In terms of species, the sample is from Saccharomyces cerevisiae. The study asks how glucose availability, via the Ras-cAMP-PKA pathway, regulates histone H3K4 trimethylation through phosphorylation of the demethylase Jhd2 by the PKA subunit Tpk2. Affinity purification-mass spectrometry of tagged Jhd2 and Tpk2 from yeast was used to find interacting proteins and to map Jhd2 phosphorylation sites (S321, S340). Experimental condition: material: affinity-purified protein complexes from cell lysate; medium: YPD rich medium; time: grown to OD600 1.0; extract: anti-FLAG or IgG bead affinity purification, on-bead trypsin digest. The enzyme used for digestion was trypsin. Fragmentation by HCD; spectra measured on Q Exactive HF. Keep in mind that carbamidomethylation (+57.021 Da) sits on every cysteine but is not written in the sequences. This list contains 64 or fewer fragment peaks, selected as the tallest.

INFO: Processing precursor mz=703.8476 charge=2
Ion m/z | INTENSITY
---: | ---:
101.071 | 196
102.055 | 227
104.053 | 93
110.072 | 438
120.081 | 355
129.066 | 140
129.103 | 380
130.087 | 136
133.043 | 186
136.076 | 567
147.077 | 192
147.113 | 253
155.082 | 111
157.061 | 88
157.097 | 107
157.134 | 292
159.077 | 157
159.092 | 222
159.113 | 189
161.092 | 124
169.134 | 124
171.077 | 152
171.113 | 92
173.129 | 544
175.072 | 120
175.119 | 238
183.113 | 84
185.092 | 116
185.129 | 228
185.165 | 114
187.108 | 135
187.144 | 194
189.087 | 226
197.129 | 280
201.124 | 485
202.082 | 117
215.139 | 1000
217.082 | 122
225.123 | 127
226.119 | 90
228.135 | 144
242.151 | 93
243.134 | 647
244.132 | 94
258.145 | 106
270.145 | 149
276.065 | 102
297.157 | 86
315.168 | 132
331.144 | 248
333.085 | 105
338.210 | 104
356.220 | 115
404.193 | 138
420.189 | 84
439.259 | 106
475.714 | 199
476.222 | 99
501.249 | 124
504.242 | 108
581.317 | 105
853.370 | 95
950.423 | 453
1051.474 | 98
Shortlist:
#1 ELLTPSFDNNEK (high, 90%)
Modifications: none; Elemental formula: C61H95N15O23; Calculated mass: 1405.6725 Da; Matched intensity: 35%; Bonds covered: 6 of 11; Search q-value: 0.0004; Source protein: Nucleolar protein 9 (NOP9, P47077); Position in protein: 160-171
Assignments: y1 at 147.11 | y4 at 504.24 | y7 at 853.37 | y8 at 950.42 | y8^2 at 475.71 | y9 at 1051.47 | b2 at 243.13 | b3 at 356.22 | y1-H2O at 129.10 | y1-NH3 at 130.09 | y2-H2O at 258.15 | b2-H2O at 225.12 | b3-H2O at 338.21 | b4-H2O at 439.26 | a1 at 102.06 | a2 at 215.14 | imm. F at 120.08